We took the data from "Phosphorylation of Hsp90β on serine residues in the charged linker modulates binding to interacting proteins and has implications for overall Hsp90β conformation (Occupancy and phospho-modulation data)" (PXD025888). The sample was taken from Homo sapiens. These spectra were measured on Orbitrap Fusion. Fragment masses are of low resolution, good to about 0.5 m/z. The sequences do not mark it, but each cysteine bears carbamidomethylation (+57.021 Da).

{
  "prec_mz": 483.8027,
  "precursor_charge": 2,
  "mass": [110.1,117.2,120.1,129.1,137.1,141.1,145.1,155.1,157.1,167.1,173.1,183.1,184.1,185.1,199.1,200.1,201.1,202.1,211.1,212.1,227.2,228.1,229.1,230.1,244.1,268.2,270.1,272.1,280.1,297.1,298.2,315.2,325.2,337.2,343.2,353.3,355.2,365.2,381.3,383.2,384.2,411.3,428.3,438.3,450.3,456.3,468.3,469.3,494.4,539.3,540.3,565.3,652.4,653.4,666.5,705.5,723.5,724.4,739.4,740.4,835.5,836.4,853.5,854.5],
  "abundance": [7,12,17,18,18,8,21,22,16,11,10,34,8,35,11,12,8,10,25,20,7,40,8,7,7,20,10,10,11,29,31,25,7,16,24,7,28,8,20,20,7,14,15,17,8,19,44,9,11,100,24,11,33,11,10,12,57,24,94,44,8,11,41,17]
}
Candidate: LNSLAIGLR(+10), probability 99%
Modifications: a heavy SILAC label on R9
Share of listed intensity explained: 56%
Bond coverage: 8 of 8
Protein's organism: Homo sapiens
Assigned peaks: [(185.1, "y(1)"), (298.2, "y(2)"), (355.2, "y(3)"), (468.3, "y(4)"), (539.3, "y(5)"), (652.4, "y(6)"), (739.4, "y(7)"), (853.5, "y(8)"), (228.1, "b(2)"), (315.2, "b(3)"), (428.3, "b(4)"), (167.1, "y(1)-H2O"), (280.1, "y(2)-H2O"), (337.2, "y(3)-H2O"), (835.5, "y(8)-H2O"), (836.4, "y(8)-NH3"), (211.1, "b(2)-NH3"), (297.1, "b(3)-H2O"), (411.3, "b(4)-NH3"), (200.1, "a(2)"), (469.3, "y(4) isotope"), (540.3, "y(5) isotope"), (653.4, "y(6) isotope"), (740.4, "y(7) isotope"), (854.5, "y(8) isotope")]